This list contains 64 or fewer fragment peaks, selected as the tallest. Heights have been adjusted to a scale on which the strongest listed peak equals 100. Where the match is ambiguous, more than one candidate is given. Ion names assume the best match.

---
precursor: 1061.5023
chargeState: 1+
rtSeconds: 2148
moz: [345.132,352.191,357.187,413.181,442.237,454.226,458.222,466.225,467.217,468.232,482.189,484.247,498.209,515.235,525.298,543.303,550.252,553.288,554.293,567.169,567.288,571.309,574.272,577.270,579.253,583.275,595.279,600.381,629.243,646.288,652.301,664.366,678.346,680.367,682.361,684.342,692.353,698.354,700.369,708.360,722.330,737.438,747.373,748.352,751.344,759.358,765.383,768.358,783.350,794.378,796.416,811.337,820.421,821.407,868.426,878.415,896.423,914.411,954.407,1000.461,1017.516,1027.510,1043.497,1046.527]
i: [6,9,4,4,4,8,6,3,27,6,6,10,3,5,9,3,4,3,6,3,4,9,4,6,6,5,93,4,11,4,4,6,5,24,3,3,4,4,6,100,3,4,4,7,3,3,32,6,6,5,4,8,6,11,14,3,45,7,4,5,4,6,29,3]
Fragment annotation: b3+ = 352.191, b4+ = 467.217, b5+ = 595.279, b6+ = 708.360, b7+ = 765.383, b8+ = 896.423, b5-H2O+ = 577.270, b7-H2O+ = 747.373, b7-NH3+ = 748.352, b8-H2O+ = 878.415, a5+ = 567.288, a6+ = 680.367, a8+ = 868.426, parent-H2O+ = 1043.497, internal-TDQ = 345.132, internal-ITDQ = 458.222
Proposed peptides:
1. HITDQIGMF - 99%
Precursor mass error: -5.8 ppm
Bonds covered: 6 of 8
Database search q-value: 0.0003
Neutral mass: 1060.495 Da
Residues the ladder does not order: H1-T3

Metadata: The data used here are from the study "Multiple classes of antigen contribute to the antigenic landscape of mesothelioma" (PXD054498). Sample: Homo sapiens. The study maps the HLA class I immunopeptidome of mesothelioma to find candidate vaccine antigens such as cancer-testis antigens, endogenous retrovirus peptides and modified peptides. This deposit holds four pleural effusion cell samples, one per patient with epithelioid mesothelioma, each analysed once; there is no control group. Sample details: material: pleural effusion cells; clinical group: epithelioid malignant pleural mesothelioma; extract: HLA class I peptides (W6/32 immunoprecipitation). Take into account that no protease digestion was applied to these peptides. Measurements were performed with Bruker Daltonics timsTOF series as the instrument.